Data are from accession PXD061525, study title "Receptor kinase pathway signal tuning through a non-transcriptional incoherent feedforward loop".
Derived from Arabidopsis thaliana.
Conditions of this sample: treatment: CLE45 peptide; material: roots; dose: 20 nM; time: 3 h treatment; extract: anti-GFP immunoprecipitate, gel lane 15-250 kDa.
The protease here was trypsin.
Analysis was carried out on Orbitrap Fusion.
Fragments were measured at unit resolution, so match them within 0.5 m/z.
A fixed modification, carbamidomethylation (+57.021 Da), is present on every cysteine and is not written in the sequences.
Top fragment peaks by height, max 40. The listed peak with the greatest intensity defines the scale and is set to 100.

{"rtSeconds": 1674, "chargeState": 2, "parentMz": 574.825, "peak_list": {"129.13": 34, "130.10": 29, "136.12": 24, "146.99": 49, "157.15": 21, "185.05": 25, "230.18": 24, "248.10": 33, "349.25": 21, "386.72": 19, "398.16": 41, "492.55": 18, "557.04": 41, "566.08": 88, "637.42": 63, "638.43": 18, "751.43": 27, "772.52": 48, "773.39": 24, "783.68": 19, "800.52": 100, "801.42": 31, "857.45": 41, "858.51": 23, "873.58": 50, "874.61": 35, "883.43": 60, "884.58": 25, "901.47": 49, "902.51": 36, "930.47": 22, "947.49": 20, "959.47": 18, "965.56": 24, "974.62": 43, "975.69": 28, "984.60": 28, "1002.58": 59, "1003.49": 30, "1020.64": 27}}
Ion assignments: 146.99 = y1 | 248.10 = y2 | 349.25 = y3 | 751.43 = y7 | 185.05 = b2 | 398.16 = b4 | 637.42 = b7 | 800.52 = b8 | 901.47 = b9 | 1002.58 = b10 | 129.13 = y1-H2O | 230.18 = y2-H2O | 947.49 = y9-NH3 | 883.43 = b9-H2O | 984.60 = b10-H2O | 157.15 = a2 | 566.08 = parent-H2O²⁺ | 136.12 = immonium Y | 638.43 = b7 M+1 | 801.42 = b8 M+1 | 884.58 = b9-H2O M+1 | 902.51 = b9 M+1 | 1003.49 = b10 M+1
Ranking:
- ALGRPAAYTTK, 0.99
Molecular formula: C51H85N15O15
Share of listed intensity explained: 64%
Bonds covered: 6 of 10
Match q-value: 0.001
Neutral mass: 1147.635 Da
Residues whose order the peaks leave open: A1-L2, G3-R4, P5-A7